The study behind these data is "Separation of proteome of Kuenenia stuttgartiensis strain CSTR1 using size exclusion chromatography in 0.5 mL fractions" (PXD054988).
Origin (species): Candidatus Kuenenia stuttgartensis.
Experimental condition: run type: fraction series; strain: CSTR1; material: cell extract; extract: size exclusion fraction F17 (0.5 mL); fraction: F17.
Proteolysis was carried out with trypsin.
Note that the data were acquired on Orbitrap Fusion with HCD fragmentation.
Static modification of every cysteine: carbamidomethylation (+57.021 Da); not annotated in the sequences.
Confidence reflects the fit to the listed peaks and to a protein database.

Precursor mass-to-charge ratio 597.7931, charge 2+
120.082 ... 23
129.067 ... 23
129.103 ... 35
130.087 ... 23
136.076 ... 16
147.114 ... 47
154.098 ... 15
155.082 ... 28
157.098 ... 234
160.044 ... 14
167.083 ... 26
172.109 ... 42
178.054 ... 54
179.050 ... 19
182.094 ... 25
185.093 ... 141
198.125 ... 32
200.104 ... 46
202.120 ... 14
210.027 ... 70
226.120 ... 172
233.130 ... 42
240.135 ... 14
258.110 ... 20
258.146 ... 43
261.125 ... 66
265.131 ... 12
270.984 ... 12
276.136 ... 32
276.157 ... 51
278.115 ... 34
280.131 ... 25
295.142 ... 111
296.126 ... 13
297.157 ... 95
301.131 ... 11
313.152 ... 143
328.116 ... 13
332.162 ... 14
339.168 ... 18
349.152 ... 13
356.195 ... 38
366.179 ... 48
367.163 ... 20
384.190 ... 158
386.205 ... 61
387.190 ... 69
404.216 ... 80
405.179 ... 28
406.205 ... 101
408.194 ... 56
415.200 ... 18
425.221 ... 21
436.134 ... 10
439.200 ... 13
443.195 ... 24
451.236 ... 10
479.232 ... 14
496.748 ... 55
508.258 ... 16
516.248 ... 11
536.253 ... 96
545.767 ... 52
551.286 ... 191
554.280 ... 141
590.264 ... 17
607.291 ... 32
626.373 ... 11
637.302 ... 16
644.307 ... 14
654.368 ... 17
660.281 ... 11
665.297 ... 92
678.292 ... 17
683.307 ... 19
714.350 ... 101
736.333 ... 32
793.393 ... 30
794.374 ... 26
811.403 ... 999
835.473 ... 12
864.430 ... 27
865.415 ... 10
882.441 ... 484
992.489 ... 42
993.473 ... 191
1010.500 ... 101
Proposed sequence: SPQAPYFQEK
Reliability: 99%
Modified residues: none
Elemental formula: C55H79N13O17
Theoretical neutral mass: 1193.5717 Da
Share of listed intensity explained: 87%
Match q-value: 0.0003
Protein match: 4Fe-4S ferredoxin (KsCSTR_40350, Q1Q7P0)
Assigned peaks:
147.114 → y1
276.157 → y2
404.216 → y3
551.286 → y4
714.350 → y5
811.403 → y6
406.205 → y6^2
882.441 → y7
1010.500 → y8
554.280 → y9^2
185.093 → b2
313.152 → b3
384.190 → b4
644.307 → b6
129.103 → y1-18
130.087 → y1-17
258.146 → y2-18
386.205 → y3-18
387.190 → y3-17
793.393 → y6-18
794.374 → y6-17
864.430 → y7-18
865.415 → y7-17
992.489 → y8-18
993.473 → y8-17
496.748 → y8-18^2
545.767 → y9-17^2
167.083 → b2-18
295.142 → b3-18
296.126 → b3-17
366.179 → b4-18
367.163 → b4-17
157.098 → a2
356.195 → a4
172.109 → internal-QA-28
198.125 → internal-PQ-28
200.104 → internal-QA
226.120 → internal-PQ
233.130 → internal-PY-28
258.110 → internal-QE
261.125 → internal-PY
276.136 → internal-FQ
297.157 → internal-PQA
332.162 → internal-APY
405.179 → internal-FQE
408.194 → internal-PYF
439.200 → internal-YFQ
479.232 → internal-APYF
536.253 → internal-PYFQ
665.297 → internal-PYFQE
120.082 → imm F
136.076 → imm Y